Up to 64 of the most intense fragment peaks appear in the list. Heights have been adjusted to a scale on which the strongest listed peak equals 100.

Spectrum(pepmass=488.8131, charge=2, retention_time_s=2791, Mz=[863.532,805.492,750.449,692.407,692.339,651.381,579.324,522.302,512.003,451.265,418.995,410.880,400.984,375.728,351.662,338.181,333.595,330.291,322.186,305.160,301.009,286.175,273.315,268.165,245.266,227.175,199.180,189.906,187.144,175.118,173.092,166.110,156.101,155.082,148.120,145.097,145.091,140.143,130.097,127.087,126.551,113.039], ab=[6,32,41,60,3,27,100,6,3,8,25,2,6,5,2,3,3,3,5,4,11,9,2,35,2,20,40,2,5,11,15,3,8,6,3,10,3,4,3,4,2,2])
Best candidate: LLVK[Lactyl]LYR
Probability: 90%
Molecular formula: C47H81N11O11 | Theoretical neutral mass: 975.6117 Da | Intensity explained: 30%
Ion assignments: y1 at 175.12; y2 at 338.18; y3 at 451.27; y4 at 651.38; y5 at 750.45; y5(2+) at 375.73; y6 at 863.53; b2 at 227.18; a2 at 199.18

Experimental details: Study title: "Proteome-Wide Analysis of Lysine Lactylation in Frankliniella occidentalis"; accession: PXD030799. Sample organism: Frankliniella sp. BIOUG14947-G11. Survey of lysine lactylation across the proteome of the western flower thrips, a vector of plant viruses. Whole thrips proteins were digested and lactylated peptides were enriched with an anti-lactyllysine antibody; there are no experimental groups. Whole thrips ground in liquid nitrogen, urea lysis, TCA precipitation, trypsin digestion, anti-L-lactyllysine antibody immunoaffinity enrichment; nanoLC reversed-phase C18, 60 min gradient, Orbitrap data-dependent MS/MS (HCD). Conditions of this sample: material: whole insect; extract: anti-lactyllysine immunoaffinity enrichment. The digesting enzyme was trypsin. Recorded with HCD fragmentation (instrument: Q Exactive HF).